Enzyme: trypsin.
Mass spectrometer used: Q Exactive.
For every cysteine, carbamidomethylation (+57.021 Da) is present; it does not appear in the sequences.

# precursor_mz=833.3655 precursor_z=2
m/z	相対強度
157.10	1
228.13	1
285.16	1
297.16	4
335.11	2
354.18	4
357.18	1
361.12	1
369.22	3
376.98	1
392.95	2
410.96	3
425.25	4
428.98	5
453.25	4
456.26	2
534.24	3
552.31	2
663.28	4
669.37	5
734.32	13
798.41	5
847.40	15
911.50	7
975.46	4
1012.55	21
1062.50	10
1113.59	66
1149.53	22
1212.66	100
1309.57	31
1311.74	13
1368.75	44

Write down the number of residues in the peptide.
Number of residues: 14.

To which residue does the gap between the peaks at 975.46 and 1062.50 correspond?
Taking the difference yields 87.04, in agreement with serine (S), residue mass 87.03.

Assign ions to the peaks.
y4 534.24, y5 +E 663.28, y6 +A 734.32, y7 +L 847.40, y8 +Q 975.46, y9 +S 1062.50, y10 +S 1149.53, y11 +C 1309.57, b1 +(+43.01)-I 157.10, b2 +A 228.13, b3 +E 357.18, internal AEC 361.12

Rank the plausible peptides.
#1 (+43.01)-IAECSSQLAEEEEK 0.85

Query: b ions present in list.
b1, b2 and b3.